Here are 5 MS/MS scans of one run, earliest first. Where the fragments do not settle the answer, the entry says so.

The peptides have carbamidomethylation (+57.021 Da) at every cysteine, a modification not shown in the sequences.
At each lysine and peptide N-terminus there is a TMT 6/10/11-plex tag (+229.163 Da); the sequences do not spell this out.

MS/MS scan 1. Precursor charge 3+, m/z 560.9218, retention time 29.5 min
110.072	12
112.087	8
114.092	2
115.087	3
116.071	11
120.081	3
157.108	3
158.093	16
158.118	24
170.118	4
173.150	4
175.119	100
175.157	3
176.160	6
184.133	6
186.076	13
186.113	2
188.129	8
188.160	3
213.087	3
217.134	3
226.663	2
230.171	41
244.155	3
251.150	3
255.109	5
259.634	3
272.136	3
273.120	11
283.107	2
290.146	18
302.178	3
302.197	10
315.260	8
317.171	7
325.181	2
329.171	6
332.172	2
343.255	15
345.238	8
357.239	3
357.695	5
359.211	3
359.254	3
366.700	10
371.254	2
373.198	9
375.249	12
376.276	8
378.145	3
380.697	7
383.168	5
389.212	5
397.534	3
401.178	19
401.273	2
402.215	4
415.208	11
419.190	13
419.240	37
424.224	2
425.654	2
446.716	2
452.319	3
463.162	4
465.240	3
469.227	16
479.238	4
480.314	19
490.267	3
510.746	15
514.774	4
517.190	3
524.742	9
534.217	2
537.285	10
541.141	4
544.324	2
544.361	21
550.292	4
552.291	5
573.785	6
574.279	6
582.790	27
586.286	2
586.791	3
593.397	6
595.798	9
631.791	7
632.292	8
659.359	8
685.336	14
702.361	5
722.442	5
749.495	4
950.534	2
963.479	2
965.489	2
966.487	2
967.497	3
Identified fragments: {"175.12": "y1 +R", "290.15": "y2 +D", "419.19": "y3 +E", "534.22": "y4 +D", "343.26": "b1 +I", "480.31": "b2 +H", "593.40": "b3 +L", "380.70": "b4++ +E[Cation:Ca]", "524.74": "b6++ +CQ", "574.28": "b7++ +V", "631.79": "b8++ +D", "157.11": "y1-H2O", "158.09": "y1-NH3", "272.14": "y2-H2O", "273.12": "y2-NH3", "401.18": "y3-H2O", "517.19": "y4-NH3", "315.26": "a1", "452.32": "a2", "110.07": "imm H", "112.09": "imm R-NH3", "230.17": "cleaved tag", "632.29": "b8++ isotope"}
Sequences that fit:
1) IHLECQVDEDR with a calcium ion in place of two protons (+37.947 Da); the site is not settled - fairly high, 90%
Protein match: Titin (Ttn, A2ASS6)

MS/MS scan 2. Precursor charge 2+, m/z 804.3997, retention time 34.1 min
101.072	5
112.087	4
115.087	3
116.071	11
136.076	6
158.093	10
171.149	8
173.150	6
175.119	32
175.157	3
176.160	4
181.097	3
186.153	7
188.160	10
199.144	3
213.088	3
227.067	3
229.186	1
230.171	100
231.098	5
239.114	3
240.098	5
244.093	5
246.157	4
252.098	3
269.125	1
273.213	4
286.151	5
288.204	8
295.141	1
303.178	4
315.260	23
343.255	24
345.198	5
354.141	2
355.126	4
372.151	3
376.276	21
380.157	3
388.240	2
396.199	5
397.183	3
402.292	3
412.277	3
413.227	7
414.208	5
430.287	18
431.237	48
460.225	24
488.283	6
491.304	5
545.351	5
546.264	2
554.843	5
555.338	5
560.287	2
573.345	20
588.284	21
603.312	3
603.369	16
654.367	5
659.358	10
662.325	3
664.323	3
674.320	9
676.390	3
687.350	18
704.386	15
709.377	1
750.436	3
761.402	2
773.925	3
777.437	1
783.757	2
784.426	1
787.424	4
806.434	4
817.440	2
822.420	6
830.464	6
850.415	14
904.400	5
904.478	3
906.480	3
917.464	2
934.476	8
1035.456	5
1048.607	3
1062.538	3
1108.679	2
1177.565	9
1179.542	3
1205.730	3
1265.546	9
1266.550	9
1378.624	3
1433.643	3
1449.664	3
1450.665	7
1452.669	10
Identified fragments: {"175.12": "y1 +R", "303.18": "y2 +Q", "431.24": "y3 +Q", "546.26": "y4 +D", "674.32": "y5 +Q", "1035.46": "y8 +MTE", "1265.55": "y10 +SE[Methyl]", "343.26": "b1 +L", "430.29": "b2 +S", "573.35": "b3 +E[Methyl]", "704.39": "b4 +M", "934.48": "b6 +TE", "1062.54": "b7 +Q", "1177.57": "b8 +D", "158.09": "y1-NH3", "286.15": "y2-NH3", "413.23": "y3-H2O", "414.21": "y3-NH3", "412.28": "b2-H2O", "555.34": "b3-H2O", "787.42": "b5-H2O", "315.26": "a1", "402.29": "a2", "545.35": "a3", "676.39": "a4", "906.48": "a6", "372.15": "QDQ internal", "101.07": "imm Q", "112.09": "imm R-NH3", "230.17": "cleaved tag", "1266.55": "y10 isotope"}
Sequences that fit:
1) LSE[Methyl]MTEQDQQR - fairly high, 90%
Formula: C62[13C]4H111N18[15N]O25S
Matched intensity: 52%
Protein match: Creatine kinase S-type, mitochondrial (Ckmt2, Q6P8J7)

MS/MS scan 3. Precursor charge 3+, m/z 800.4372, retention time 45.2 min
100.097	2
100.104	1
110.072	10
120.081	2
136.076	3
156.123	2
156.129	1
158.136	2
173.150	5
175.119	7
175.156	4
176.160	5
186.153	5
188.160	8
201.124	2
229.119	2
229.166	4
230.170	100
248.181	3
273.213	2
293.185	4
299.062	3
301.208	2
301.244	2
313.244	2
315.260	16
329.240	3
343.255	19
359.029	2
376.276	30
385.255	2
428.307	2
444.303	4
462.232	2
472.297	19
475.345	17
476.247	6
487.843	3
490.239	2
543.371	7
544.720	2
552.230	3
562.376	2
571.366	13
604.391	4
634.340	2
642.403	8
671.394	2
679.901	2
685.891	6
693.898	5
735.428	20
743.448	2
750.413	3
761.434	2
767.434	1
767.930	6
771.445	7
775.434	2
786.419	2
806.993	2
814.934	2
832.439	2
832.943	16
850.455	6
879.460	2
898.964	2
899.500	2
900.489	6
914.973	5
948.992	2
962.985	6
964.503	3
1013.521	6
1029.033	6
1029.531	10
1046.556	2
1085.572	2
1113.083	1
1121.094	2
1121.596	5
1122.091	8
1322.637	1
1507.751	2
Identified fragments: nothing assigned
Sequences that fit: unassigned

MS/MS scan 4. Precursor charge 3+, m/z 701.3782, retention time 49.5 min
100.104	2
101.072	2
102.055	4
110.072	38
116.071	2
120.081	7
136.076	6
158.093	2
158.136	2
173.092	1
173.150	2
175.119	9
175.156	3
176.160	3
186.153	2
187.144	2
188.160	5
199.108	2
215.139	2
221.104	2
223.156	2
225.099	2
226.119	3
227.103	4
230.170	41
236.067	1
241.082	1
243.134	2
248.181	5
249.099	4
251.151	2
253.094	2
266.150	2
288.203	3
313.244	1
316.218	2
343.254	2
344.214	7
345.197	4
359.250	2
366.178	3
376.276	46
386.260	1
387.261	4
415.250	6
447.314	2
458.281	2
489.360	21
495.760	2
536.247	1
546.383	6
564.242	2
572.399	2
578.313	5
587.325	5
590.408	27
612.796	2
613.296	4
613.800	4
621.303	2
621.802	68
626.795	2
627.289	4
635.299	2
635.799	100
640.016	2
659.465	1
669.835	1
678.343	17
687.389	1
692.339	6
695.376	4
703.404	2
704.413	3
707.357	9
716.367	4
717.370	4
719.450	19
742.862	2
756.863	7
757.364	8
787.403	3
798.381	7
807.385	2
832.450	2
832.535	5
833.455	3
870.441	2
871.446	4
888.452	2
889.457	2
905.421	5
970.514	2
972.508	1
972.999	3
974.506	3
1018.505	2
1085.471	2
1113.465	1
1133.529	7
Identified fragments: {"376.28": "y1 +K", "489.36": "y2 +L", "590.41": "y3 +T", "719.45": "y4 +E", "832.54": "y5 +L", "344.21": "b1 +N", "415.25": "b2 +A", "578.31": "b3 +Y", "707.36": "b4 +E", "905.42": "b6 +ES[Dehydrated]", "1018.51": "b7 +L", "1133.53": "b8 +D", "635.80": "b9++ +H", "692.34": "b10++ +L", "756.86": "b11++ +E", "807.39": "b12++ +T", "359.25": "y1-NH3", "572.40": "y3-H2O", "871.45": "y13-NH3++", "626.80": "b9-H2O++", "627.29": "b9-NH3++", "798.38": "b12-H2O++", "316.22": "a1", "695.38": "precursor-H2O+++", "187.14": "TL-CO internal", "215.14": "TL internal", "223.16": "HL-CO internal", "225.10": "DH-CO internal", "243.13": "LE internal", "251.15": "HL internal", "253.09": "DH internal", "366.18": "LDH internal", "102.06": "imm E", "110.07": "imm H", "136.08": "imm Y", "230.17": "cleaved tag", "757.36": "b11++ isotope"}
Sequences that fit:
1) NAYEES[Dehydrated]LDHLETLK - low, 40%
2) NAYEESLD[Dehydrated]HLETLK - very low, 30%
3) NAYEE[Dehydrated]SLDHLETLK - very low, 15%
Protein match: Myosin-1 (Myh1, Q5SX40)

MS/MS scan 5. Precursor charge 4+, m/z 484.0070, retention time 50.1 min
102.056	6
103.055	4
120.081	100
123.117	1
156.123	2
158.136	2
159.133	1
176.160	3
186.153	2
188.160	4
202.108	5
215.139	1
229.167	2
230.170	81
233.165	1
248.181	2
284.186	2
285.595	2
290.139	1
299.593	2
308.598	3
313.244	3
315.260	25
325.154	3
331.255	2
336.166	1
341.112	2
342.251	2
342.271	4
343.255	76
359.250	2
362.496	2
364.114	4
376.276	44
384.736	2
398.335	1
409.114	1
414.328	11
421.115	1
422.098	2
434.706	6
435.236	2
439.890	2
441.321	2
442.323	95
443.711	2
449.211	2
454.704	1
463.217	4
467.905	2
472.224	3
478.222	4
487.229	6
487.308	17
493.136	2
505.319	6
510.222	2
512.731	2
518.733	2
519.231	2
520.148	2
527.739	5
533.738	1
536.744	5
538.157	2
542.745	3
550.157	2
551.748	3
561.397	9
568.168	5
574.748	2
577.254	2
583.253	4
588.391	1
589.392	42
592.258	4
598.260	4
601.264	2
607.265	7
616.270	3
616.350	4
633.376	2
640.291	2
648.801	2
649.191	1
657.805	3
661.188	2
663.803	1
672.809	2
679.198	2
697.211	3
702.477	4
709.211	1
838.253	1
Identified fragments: {"376.28": "y1 +K", "336.17": "y3++ +QE[Cation:Ca]", "443.71": "y5++ +SQ", "487.23": "y6++ +S", "551.75": "y7++ +E", "616.27": "y8++ +E", "672.81": "y9++ +L", "343.26": "b1 +I", "442.32": "b2 +V", "589.39": "b3 +F", "702.48": "b4 +L", "359.25": "y1-NH3", "434.71": "y5-H2O++", "478.22": "y6-H2O++", "542.75": "y7-H2O++", "607.27": "y8-H2O++", "663.80": "y9-H2O++", "315.26": "a1", "414.33": "a2", "561.40": "a3", "102.06": "imm E", "120.08": "imm F", "230.17": "cleaved tag"}
Sequences that fit:
1) IVFLEESSQQEK and a calcium ion in place of two protons (+37.947 Da), position not fixed by the fragments - fairly high, 90%

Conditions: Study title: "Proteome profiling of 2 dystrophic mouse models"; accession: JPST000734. Taxon: Mus musculus. Recorded for this sample: strain: C57BL/6 background; material: tibialis anterior muscle; health: mixed: healthy and Duchenne muscular dystrophy models; multiplexed genotypes: wild type, mdx, mdx52 (3 mice each); fraction: IEF fraction 39. The peptides come from proteins digested with trypsin. Fragmentation: HCD; instrument: Q Exactive.